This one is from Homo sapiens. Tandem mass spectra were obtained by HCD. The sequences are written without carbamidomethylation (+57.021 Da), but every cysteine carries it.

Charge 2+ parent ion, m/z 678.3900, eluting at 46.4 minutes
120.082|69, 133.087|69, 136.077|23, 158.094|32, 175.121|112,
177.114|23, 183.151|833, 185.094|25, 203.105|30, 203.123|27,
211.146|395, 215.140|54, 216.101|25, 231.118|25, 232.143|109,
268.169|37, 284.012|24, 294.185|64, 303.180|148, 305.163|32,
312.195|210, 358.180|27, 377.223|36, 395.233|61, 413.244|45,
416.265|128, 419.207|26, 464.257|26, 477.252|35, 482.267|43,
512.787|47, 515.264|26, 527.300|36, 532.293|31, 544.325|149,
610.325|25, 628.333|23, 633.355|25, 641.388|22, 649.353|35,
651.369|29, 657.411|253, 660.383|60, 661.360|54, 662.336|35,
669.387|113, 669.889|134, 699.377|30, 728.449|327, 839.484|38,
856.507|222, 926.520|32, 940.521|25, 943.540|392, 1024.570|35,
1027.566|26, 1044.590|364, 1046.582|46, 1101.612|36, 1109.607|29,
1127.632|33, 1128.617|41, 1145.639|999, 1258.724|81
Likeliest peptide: PITTSQALQIAGR (very high)
Mods: none; Formula: C58H102N18O19; Mass error: +6.3 ppm; Intensity explained: 85%; From protein: ATP-dependent RNA helicase SUPV3L1, mitochondrial (SUPV3L1, Q8IYB8); Location: 458-470; Species: Homo sapiens; Observed mass: 1354.765 Da
What each peak is: y1 +R (175.121), y2 +G (232.143), y3 +A (303.180), y4 +I (416.265), y5 +Q (544.325), y6 +L (657.411), y7 +A (728.449), y8 +Q (856.507), y9 +S (943.540), y10 +T (1044.590), y11 +T (1145.639), y12 +I (1258.724), b2 +PI (211.146), b3 +T (312.195), b4 +T (413.244), b6 +SQ (628.333), b7 +A (699.377), b9 +LQ (940.521), y1-17 (158.094), y5-17 (527.300), y8-17 (839.484), y9-17 (926.520), y10-17 (1027.566), y11-18 (1127.632), y11-17 (1128.617), b3-18 (294.185), b4-18 (395.233), b5-18 (482.267), b6-18 (610.325), a2 (183.151), prec-18^2 (669.387), TT-18 internal (185.094), TT internal (203.105), IT internal (215.140), SQ internal (216.101), prec-18^2 M+1 (669.889)